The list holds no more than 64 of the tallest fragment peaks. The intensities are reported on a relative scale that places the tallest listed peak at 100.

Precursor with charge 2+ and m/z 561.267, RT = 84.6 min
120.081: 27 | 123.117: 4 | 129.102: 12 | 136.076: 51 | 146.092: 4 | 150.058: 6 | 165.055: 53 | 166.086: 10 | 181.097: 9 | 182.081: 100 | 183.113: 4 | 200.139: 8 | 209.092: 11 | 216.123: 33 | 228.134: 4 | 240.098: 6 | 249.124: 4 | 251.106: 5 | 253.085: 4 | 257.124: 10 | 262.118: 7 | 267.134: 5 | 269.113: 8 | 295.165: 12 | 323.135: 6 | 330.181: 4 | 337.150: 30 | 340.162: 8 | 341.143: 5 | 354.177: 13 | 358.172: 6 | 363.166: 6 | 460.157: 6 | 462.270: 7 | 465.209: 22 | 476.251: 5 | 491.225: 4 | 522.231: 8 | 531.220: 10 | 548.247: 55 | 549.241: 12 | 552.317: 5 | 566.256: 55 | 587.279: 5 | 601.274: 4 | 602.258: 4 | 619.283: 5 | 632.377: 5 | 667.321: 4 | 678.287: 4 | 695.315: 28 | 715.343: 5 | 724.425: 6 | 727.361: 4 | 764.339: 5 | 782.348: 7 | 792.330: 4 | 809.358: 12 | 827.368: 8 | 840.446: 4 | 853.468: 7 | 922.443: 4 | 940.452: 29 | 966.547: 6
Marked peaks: 120.081 is imm F, 136.076 is imm Y, 181.097 is a2, 182.081 is y1, 200.139 is internal NI-28, 209.092 is b2, 228.134 is internal NI, 249.124 is internal TF, 257.124 is internal QQ, 262.118 is internal FN, 295.165 is y2, 337.150 is b3, 340.162 is internal QQT-18, 354.177 is internal PQQ, 358.172 is internal QQT, 363.166 is internal TFN, 465.209 is b4, 476.251 is internal TFNI, 491.225 is internal QTFN, 548.247 is b5-18, 566.256 is b5, 695.315 is b6-18, 809.358 is b7-18, 827.368 is b7, 922.443 is b8-18, 940.452 is b8
Candidates: {"[Gln->pyro-Glu]-QPQQTFNIY": "confident"}
Molecular formula: C52H72N12O16
Monoisotopic mass: 1120.5189 Da
Share of listed intensity explained: 64%
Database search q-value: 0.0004
Protein match: Stabilin-1 (STAB1, Q9NY15)
Species: Homo sapiens

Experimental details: Organism: Homo sapiens. The sample: extract: HLA-I bound peptides (immunoprecipitation). Undigested sample; no protease applied. Measured on Orbitrap Fusion Lumos (HCD).